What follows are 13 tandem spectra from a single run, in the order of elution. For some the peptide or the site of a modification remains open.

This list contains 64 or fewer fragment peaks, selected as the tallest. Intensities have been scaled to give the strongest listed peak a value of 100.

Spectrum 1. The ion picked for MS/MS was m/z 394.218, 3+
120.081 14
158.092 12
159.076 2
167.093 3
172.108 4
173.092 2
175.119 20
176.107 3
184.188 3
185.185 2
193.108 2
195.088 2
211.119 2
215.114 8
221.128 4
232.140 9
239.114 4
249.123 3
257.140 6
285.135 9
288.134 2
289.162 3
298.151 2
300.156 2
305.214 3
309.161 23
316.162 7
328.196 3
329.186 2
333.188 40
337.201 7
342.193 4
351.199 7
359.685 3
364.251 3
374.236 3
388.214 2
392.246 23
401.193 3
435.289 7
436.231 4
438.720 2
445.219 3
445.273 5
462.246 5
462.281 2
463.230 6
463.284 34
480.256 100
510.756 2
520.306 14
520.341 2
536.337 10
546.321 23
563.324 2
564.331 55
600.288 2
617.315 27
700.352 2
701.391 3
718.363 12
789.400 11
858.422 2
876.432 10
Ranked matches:
1. (+304.21)-SATHFTGR (secure, 99%)
Mods: a TMTpro tag on the N-terminus | Calculated monoisotopic mass: 1179.6321 Da | Intensity explained: 86% | Protein match: NAD(P)H-hydrate epimerase (Naxe, Q8K4Z3) | Protein positions: 241-248 | Protein's organism: Mus musculus
Identified fragments:
  120.08 immonium F
  158.09 y(1)-NH3
  159.08 int. TG
  173.09 int. AT
  175.12 y(1)
  211.12 int. TH-CO
  215.11 y(2)-NH3
  221.13 int. FT-CO
  232.14 y(2)
  239.11 int. TH
  249.12 int. FT
  257.14 int. HF-CO
  285.14 int. HF
  300.16 y(5)-H2O(2+)
  305.21 intact tag
  309.16 y(5)(2+)
  316.16 y(3)-NH3
  333.19 y(3)
  342.19 b(4)-H2O(2+)
  351.20 b(4)(2+)
  359.69 y(6)(2+)
  364.25 a(1)
  388.21 precursor-H2O(3+)
  392.25 b(1)
  435.29 a(2)
  445.27 b(2)-H2O
  462.25 y(4)-H2O
  463.23 y(4)-NH3
  463.28 b(2)
  480.26 y(4)
  536.34 a(3)
  546.32 b(3)-H2O
  564.33 b(3)
  600.29 y(5)-NH3
  617.32 y(5)
  700.35 y(6)-H2O
  701.39 b(4)
  718.36 y(6)
  789.40 y(7)

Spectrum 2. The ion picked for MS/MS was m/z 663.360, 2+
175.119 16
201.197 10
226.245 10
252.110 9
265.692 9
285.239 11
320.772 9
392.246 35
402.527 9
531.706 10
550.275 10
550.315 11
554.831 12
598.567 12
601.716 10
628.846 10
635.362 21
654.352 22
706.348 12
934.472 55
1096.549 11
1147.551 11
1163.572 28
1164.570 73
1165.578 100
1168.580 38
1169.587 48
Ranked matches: no reliable match

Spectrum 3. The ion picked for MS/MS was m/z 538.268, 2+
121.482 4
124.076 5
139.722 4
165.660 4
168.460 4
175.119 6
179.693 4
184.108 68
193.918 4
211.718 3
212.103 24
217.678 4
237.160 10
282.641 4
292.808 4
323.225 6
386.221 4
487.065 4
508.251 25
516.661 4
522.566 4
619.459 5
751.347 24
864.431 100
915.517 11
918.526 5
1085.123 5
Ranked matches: none found

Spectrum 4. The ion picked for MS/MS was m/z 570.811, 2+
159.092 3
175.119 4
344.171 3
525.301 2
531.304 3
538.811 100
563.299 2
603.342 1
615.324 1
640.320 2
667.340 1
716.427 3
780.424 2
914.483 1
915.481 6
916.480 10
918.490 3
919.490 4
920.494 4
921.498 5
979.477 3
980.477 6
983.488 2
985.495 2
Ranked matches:
1. (+304.21)-GM(+15.99)TGIWR (probable, 90%)
Mods: a TMTpro tag on the N-terminus and oxidation on M2 | Calculated monoisotopic mass: 1139.6082 Da | Intensity explained: 70% | Protein match: Chloride intracellular channel protein 4 (Clic4, Q9QYB1) | Protein positions: 213-219 | Protein's organism: Mus musculus
Identified fragments:
  159.09 immonium W
  175.12 y(1)
  344.17 y(2)-NH3
  531.30 y(4)
  538.81 precursor-CH4SO(2+)
  603.34 b(4)-CH4SO
  615.32 y(5)-NH3
  667.34 b(4)
  716.43 b(5)-CH4SO
  780.42 b(5)

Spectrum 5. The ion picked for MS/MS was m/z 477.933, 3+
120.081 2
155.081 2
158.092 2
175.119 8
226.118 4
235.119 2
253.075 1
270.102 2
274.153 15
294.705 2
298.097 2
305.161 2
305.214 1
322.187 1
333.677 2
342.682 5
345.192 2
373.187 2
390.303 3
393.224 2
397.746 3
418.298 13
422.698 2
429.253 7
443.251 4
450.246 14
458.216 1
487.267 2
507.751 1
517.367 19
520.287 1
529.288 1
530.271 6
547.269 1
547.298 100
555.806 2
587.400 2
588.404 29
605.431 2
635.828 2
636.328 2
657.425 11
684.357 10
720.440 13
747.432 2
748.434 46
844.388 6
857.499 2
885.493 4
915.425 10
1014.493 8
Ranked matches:
1. (+304.21)-LVAC(+57.02)HPGAFR (secure, 99%)
Mods: a TMTpro tag on the N-terminus and carbamidomethylation on C4 | Calculated monoisotopic mass: 1430.7777 Da | Intensity explained: 89% | Protein match: RasGAP-activating-like protein 1 (Rasal1, Q9Z268) | Protein positions: 678-687 | Protein's organism: Mus musculus
Identified fragments:
  120.08 immonium F
  155.08 int. PG
  158.09 y(1)-NH3
  175.12 y(1)
  226.12 int. PGA
  235.12 int. HP
  270.10 int. C(+57.02)H-CO
  274.15 y(5)(2+)
  298.10 int. C(+57.02)H
  305.16 y(2)-NH3
  305.21 intact tag
  322.19 y(2)
  342.68 y(6)(2+)
  373.19 int. PGAF
  390.30 a(1)
  393.22 y(3)
  418.30 b(1)
  422.70 y(7)(2+)
  443.25 b(5)(2+)
  450.25 y(4)
  458.22 y(8)(2+)
  507.75 y(9)(2+)
  517.37 b(2)
  520.29 b(7)(2+)
  530.27 y(5)-NH3
  547.30 y(5)
  555.81 b(8)(2+)
  588.40 b(3)
  684.36 y(6)
  720.44 a(4)
  748.43 b(4)
  844.39 y(7)
  857.50 a(5)
  885.49 b(5)
  915.43 y(8)
  1014.49 y(9)

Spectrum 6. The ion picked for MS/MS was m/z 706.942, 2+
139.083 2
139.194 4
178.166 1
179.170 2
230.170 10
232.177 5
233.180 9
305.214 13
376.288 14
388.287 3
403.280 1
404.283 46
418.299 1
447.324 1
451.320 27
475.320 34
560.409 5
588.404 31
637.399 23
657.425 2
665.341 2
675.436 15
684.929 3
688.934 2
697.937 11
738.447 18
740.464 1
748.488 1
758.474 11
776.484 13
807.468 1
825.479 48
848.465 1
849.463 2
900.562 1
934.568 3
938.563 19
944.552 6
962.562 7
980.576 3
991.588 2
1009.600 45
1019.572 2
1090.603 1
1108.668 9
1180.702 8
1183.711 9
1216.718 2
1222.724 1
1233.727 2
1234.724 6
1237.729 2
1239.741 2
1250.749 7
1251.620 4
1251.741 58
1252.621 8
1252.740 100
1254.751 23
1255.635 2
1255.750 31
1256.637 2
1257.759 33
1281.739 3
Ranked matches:
1. (+304.21)-LGLSTWK(+304.21) (uncertain, 50%)
Identified fragments:
  305.21 intact tag
  418.30 b(1)
  447.32 a(2)
  451.32 y(1)
  475.32 b(2)
  560.41 a(3)
  588.40 b(3)
  637.40 y(2)
  657.43 b(4)-H2O
  675.44 b(4)
  697.94 precursor-H2O(2+)
  738.45 y(3)
  748.49 a(5)
  758.47 b(5)-H2O
  776.48 b(5)
  807.47 y(4)-H2O
  825.48 y(4)
  934.57 a(6)
  938.56 y(5)
  944.55 b(6)-H2O
  962.56 b(6)

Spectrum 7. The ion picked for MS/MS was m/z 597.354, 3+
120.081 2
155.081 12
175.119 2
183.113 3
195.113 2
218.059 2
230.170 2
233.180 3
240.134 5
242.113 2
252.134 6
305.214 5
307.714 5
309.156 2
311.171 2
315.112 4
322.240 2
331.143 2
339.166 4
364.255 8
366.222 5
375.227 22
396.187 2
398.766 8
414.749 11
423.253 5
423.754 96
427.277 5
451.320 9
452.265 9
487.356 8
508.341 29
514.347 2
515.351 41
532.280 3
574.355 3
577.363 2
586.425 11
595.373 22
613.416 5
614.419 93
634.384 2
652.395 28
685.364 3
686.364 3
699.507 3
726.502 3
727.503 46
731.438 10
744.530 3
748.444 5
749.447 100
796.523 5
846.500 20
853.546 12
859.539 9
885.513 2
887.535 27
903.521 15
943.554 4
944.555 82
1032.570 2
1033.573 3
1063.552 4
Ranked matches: no reliable match

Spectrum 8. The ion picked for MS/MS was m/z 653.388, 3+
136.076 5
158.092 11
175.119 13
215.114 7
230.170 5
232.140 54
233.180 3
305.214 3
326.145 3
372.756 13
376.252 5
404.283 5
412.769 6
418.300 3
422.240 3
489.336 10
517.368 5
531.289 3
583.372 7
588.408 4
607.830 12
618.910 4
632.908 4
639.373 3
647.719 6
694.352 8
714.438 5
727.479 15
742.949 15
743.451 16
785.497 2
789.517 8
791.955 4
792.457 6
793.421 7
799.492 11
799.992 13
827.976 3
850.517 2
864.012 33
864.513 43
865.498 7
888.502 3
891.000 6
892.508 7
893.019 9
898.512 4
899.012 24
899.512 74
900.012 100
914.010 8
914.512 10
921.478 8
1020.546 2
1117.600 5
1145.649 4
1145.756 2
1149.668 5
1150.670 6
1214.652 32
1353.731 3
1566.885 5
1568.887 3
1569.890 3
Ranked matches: no peptide assigned

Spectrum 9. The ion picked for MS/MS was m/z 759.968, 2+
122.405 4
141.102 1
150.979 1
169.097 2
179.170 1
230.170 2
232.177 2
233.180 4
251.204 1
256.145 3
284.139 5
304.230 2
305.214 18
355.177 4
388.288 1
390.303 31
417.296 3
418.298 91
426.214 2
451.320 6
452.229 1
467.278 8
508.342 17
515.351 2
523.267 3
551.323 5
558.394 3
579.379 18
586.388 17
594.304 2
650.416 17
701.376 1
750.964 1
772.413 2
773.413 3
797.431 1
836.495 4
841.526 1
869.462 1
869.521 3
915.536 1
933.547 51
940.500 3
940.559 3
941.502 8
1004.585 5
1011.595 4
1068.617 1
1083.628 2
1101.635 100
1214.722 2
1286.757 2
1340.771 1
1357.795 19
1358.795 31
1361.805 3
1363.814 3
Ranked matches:
1. (+304.21)-IPAPWAAGK(+304.21) (secure, 99%)
Mods: a TMTpro tag on the N-terminus and a TMTpro tag on K9 | Calculated monoisotopic mass: 1517.9215 Da | Intensity explained: 80% | Protein match: HECT domain E3 ubiquitin protein ligase 4 (Hectd4, E9Q2E4) | Protein positions: 1060-1068 | Protein's organism: Mus musculus
Identified fragments:
  141.10 int. PA-CO
  169.10 int. PA
  256.15 int. PW-CO
  284.14 int. PW
  305.21 intact tag
  355.18 int. APW
  390.30 a(1)
  418.30 b(1)
  426.21 int. APWA
  451.32 y(1)
  452.23 int. PAPW
  467.28 y(6)(2+)
  508.34 y(2)
  515.35 b(2)
  523.27 int. PAPWA
  551.32 y(8)(2+)
  558.39 a(3)
  579.38 y(3)
  586.39 b(3)
  594.30 int. PAPWAA
  650.42 y(4)
  750.96 precursor-H2O(2+)
  836.50 y(5)
  841.53 a(5)
  869.52 b(5)
  933.55 y(6)
  940.56 b(6)
  1004.59 y(7)
  1011.60 b(7)
  1068.62 b(8)
  1101.64 y(8)

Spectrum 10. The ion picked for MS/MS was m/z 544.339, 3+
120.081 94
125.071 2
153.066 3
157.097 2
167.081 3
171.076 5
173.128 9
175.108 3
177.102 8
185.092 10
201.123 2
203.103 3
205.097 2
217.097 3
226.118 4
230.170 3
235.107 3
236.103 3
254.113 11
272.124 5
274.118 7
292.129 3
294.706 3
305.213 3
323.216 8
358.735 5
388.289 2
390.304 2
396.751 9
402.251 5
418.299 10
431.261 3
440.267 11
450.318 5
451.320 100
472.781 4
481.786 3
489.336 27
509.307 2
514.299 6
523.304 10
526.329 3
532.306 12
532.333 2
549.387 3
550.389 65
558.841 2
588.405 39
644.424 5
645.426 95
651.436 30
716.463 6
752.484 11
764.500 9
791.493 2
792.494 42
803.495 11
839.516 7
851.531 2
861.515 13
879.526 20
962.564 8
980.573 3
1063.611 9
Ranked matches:
1. (+304.21)-LAVGFSTTVK(+304.21) (secure, 99%)
Mods: a TMTpro tag on the N-terminus and a TMTpro tag on K10 | Calculated monoisotopic mass: 1629.9951 Da | Intensity explained: 80%
Identified fragments:
  120.08 immonium F
  157.10 int. VG
  173.13 int. TV-CO
  175.11 int. TT-CO
  177.10 int. GF-CO
  185.09 int. TT-H2O
  201.12 int. TV
  203.10 int. TT
  205.10 int. GF
  217.10 int. FS-H2O
  235.11 int. FS
  274.12 int. GFS-H2O
  292.13 int. GFS
  305.21 intact tag
  390.30 a(1)
  418.30 b(1)
  451.32 y(1)
  489.34 b(2)
  550.39 y(2)
  588.41 b(3)
  645.43 b(4)
  651.44 y(3)
  752.48 y(4)
  764.50 a(5)
  792.49 b(5)
  839.52 y(5)
  851.53 a(6)
  861.52 b(6)-H2O
  879.53 b(6)
  962.56 b(7)-H2O
  980.57 b(7)
  1063.61 b(8)-H2O

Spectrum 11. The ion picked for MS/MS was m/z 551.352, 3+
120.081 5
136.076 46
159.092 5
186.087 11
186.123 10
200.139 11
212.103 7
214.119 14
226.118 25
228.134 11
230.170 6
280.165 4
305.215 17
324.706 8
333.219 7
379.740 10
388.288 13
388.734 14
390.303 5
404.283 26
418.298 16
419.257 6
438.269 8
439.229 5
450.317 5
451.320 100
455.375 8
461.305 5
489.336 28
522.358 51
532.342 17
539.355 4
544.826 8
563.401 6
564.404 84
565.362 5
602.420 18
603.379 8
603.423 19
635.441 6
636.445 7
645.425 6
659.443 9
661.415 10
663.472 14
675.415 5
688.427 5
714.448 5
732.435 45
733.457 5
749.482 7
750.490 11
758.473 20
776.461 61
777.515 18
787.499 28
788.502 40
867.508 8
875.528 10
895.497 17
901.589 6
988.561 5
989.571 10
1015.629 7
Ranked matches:
1. (+304.21)-VFPQVNVIK(+304.21) (secure, 99%)
Mods: a TMTpro tag on the N-terminus and a TMTpro tag on K9 | Calculated monoisotopic mass: 1651.0318 Da | Intensity explained: 35% | Protein match: Alpha-N-acetylglucosaminidase (Naglu, O88325) | Protein positions: 254-262 | Protein's organism: Mus musculus
Identified fragments:
  120.08 immonium F
  305.22 intact tag
  404.28 b(1)
  439.23 int. PQVN
  451.32 y(1)
  564.40 y(2)
  663.47 y(3)
  776.46 b(4)
  777.52 y(4)
  875.53 b(5)
  989.57 b(6)

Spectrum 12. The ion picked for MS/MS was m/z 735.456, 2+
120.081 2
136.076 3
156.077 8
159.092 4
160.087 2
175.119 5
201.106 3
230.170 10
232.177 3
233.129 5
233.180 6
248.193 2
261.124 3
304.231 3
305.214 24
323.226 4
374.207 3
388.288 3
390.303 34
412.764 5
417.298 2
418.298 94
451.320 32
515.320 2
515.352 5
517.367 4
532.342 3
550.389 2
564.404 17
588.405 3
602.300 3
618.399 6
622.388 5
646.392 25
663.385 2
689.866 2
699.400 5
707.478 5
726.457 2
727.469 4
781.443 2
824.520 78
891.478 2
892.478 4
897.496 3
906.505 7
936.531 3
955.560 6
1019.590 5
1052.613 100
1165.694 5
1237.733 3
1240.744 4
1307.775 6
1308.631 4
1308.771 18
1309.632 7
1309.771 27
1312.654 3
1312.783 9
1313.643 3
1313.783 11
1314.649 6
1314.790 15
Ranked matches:
1. (+304.21)-LPMPYLK(+304.21) (secure, 98%)
Mods: a TMTpro tag on the N-terminus and a TMTpro tag on K7 | Calculated monoisotopic mass: 1468.8973 Da | Intensity explained: 67%
Identified fragments:
  136.08 immonium Y
  233.13 int. PY-CO
  261.12 int. PY
  305.21 intact tag
  374.21 int. PYL
  390.30 a(1)
  412.76 y(4)(2+)
  418.30 b(1)
  451.32 y(1)
  515.35 b(2)
  564.40 y(2)
  602.30 int. PMPYL
  618.40 a(3)
  646.39 b(3)
  726.46 precursor-H2O(2+)
  727.47 y(3)
  824.52 y(4)
  906.51 b(5)
  955.56 y(5)
  1019.59 b(6)
  1052.61 y(6)

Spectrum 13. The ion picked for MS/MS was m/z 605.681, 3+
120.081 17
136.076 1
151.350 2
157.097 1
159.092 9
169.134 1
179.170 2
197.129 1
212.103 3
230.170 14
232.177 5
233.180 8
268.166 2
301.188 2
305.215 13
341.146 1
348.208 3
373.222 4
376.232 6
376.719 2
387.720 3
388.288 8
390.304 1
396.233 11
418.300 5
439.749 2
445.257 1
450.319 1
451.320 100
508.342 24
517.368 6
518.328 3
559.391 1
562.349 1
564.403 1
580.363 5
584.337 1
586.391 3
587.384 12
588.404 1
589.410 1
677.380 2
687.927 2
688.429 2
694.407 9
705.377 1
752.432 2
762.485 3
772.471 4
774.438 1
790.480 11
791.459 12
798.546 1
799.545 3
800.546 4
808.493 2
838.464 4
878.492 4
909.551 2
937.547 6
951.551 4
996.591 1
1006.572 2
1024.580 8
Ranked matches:
1. (+304.21)-LVSWFSPNEK(+304.21) (secure, 99%)
Mods: a TMTpro tag on the N-terminus and a TMTpro tag on K10 | Calculated monoisotopic mass: 1814.0224 Da | Intensity explained: 65%
Identified fragments:
  120.08 immonium F
  159.09 immonium W
  212.10 int. PN
  305.22 intact tag
  341.15 int. PNE
  387.72 y(4)-NH3(2+)
  390.30 a(1)
  396.23 y(4)(2+)
  418.30 b(1)
  439.75 y(5)(2+)
  451.32 y(1)
  517.37 b(2)
  562.35 y(2)-H2O
  580.36 y(2)
  586.39 b(3)-H2O
  677.38 y(3)-NH3
  694.41 y(3)
  762.49 a(4)
  772.47 b(4)-H2O
  774.44 y(4)-NH3
  790.48 b(4)
  791.46 y(4)
  878.49 y(5)
  909.55 a(5)
  937.55 b(5)
  996.59 a(6)
  1006.57 b(6)-H2O
  1024.58 b(6)

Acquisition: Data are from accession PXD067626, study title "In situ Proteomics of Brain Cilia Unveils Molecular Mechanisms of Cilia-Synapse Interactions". Material from Mus musculus was analysed. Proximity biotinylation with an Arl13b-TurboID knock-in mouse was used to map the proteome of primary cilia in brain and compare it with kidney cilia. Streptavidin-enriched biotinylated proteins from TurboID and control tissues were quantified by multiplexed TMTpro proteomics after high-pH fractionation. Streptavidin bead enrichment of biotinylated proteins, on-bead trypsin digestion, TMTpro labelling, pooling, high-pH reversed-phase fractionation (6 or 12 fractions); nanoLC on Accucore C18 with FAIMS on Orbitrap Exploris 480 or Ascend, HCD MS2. Conditions of this sample: extract: streptavidin-enriched biotinylated proteins; fraction: fraction 11. The digesting enzyme was trypsin. Ion dissociation was performed by HCD.